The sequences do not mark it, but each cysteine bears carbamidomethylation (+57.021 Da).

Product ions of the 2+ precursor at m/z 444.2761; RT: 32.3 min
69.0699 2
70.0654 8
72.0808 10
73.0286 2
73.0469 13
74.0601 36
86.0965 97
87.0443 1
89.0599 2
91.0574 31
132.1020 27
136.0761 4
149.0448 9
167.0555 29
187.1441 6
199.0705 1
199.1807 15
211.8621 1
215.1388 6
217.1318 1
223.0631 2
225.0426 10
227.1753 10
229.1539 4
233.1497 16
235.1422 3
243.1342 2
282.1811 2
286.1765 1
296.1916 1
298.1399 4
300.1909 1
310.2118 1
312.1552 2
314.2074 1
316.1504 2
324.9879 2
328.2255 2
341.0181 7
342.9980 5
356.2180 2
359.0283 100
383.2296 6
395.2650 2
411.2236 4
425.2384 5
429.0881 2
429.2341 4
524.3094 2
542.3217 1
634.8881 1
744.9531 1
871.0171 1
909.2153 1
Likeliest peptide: IIESVLTL, 98%
Formula: C41H74N8O13 | Calculated mass: 886.5375 Da | Mass error: +0.1 ppm | Backbone bonds with an ion: 5 of 7 | Stretches of unproven order: S4-V5
Ion assignments:
72.0808  imm(V)
74.0601  imm(T)
86.0965  imm(L/I)
132.1020  y(1)
199.1807  a(2)
215.1388  y(2)-H2O
227.1753  b(2)
233.1497  y(2)
282.1811  int(SVL-H2O)
298.1399  int(ESV-H2O)
300.1909  int(SVL)
314.2074  int(VLT)
316.1504  int(ESV)
328.2255  a(3)
356.2180  b(3)
425.2384  b(4)-H2O
429.2341  int(IESV)
524.3094  b(5)-H2O
542.3217  b(5)

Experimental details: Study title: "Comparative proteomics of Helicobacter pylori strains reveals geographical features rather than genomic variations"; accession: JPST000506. Recorded for this sample: organism: Helicobacter pylori. The protein sample was treated with trypsin for digestion.